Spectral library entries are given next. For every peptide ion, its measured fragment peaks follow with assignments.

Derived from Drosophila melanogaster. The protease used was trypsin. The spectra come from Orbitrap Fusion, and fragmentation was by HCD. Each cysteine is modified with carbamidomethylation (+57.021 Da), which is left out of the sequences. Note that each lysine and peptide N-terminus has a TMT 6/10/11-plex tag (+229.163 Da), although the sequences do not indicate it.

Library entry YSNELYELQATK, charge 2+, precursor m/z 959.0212
> moz:136.0756 I:14 annotation:immonium Y
> moz:138.7312 I:13
> moz:139.8715 I:12
> moz:143.1179 I:17
> moz:177.3290 I:15
> moz:183.1491 I:12
> moz:188.1595 I:15
> moz:218.6397 I:11
> moz:227.9605 I:73
> moz:230.1694 I:100 annotation:intact tag
> moz:261.6991 I:12
> moz:307.8409 I:13
> moz:334.6190 I:12
> moz:346.2814 I:13
> moz:359.0355 I:13
> moz:365.2385 I:20 annotation:a1
> moz:376.2758 I:52 annotation:y1
> moz:376.5775 I:12
> moz:393.2332 I:17 annotation:b1
> moz:477.3236 I:18 annotation:y2
> moz:480.2655 I:19 annotation:b2
> moz:548.3609 I:37 annotation:y3
> moz:651.3049 I:12
> moz:659.3906 I:15 annotation:y4-NH3
> moz:695.3589 I:29 annotation:a4
> moz:723.3505 I:42 annotation:b4
> moz:789.5032 I:17 annotation:y5
> moz:836.4320 I:57 annotation:b5
> moz:842.0109 I:14
> moz:918.5414 I:22 annotation:y6
> moz:999.4982 I:42 annotation:b6
> moz:1081.6095 I:20 annotation:y7
> moz:1100.5352 I:15
> moz:1128.5409 I:41 annotation:b7
> moz:1194.6848 I:21 annotation:y8
> moz:1369.6812 I:24 annotation:b9
> moz:1741.8945 I:14
> moz:1759.9052 I:16
> moz:1761.9219 I:14
Match confidence: confident, 99%

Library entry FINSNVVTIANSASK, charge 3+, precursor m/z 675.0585
> moz:110.0713 I:28
> moz:118.4830 I:8
> moz:120.0806 I:18 annotation:immonium F
> moz:143.1177 I:41
> moz:147.0661 I:10
> moz:147.7457 I:9
> moz:175.1191 I:16
> moz:187.1438 I:15
> moz:193.8951 I:8
> moz:199.9772 I:9
> moz:212.1029 I:8
> moz:213.1223 I:11
> moz:226.1190 I:10
> moz:227.9552 I:34
> moz:227.9660 I:36
> moz:230.1696 I:100 annotation:intact tag
> moz:240.1343 I:13
> moz:248.1801 I:16
> moz:331.2164 I:10
> moz:350.1986 I:10
> moz:350.9111 I:8
> moz:372.3102 I:8
> moz:375.1468 I:10
> moz:376.2745 I:58 annotation:y1
> moz:394.2188 I:24
> moz:430.2504 I:9
> moz:452.7583 I:16
> moz:463.3082 I:47 annotation:y2
> moz:480.6185 I:9
> moz:481.7155 I:10
> moz:490.3235 I:16 annotation:b2
> moz:505.3159 I:10
> moz:515.6256 I:9
> moz:534.3461 I:14 annotation:y3
> moz:575.2228 I:12
> moz:576.3554 I:13
> moz:601.3390 I:11
> moz:604.3624 I:13 annotation:b3
> moz:609.5823 I:10
> moz:627.4015 I:14
> moz:628.3798 I:14
> moz:630.3983 I:10
> moz:648.9177 I:10
> moz:672.3765 I:20
> moz:731.4014 I:10
> moz:735.4204 I:25 annotation:y5
> moz:742.3732 I:13
> moz:785.4614 I:12
> moz:789.4282 I:12 annotation:y6-NH3
> moz:804.4363 I:16
> moz:805.4380 I:71 annotation:b5
> moz:806.4556 I:34 annotation:y6
> moz:812.5102 I:15
> moz:876.5173 I:12 annotation:a6
> moz:899.5067 I:11
> moz:904.5098 I:45 annotation:b6
> moz:933.0343 I:27
> moz:935.0331 I:18
> moz:990.5803 I:26
> moz:1003.5710 I:19 annotation:b7
> moz:1086.6133 I:22 annotation:b8-H2O
> moz:1095.9440 I:13
> moz:1104.6262 I:15 annotation:b8
> moz:1231.7993 I:11
> moz:1555.5076 I:14
> moz:2040.6342 I:11
Match confidence: confident, 99%